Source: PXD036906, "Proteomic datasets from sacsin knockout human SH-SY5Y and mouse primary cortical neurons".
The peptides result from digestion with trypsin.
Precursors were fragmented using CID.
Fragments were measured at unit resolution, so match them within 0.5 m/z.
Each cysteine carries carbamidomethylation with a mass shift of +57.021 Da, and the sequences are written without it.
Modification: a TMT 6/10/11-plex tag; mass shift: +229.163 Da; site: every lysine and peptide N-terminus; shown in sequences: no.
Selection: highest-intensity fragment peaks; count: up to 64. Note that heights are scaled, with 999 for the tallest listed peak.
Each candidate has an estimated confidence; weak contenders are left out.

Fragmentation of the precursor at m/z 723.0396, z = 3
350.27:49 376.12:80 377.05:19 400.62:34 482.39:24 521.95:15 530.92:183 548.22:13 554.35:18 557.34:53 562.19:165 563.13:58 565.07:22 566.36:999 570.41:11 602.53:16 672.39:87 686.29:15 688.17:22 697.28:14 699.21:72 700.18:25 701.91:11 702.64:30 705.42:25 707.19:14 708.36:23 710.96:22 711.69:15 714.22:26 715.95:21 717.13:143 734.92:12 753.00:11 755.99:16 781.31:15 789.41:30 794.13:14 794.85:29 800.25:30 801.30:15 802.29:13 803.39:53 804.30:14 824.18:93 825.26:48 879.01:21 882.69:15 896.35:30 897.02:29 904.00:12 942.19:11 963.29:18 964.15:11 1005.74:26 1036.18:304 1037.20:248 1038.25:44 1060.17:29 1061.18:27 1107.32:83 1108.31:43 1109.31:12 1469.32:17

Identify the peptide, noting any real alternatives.
1) MGFSTAPDAPYTHWK	99%

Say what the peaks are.
376.12: y1
377.05: y1 isotope
400.62: y4++
530.92: y6++
562.19: y2
563.13: y2 isotope
565.07: b3
566.36: y7++
672.39: y9++
699.21: y3
700.18: y3 isotope
717.13: p-H2O+++
800.25: y4
801.30: y4 isotope
803.39: b13++
824.18: b6
825.26: b6 isotope
896.35: b14++
1036.18: b8
1037.20: b8 isotope
1107.32: b9
1108.31: b9 isotope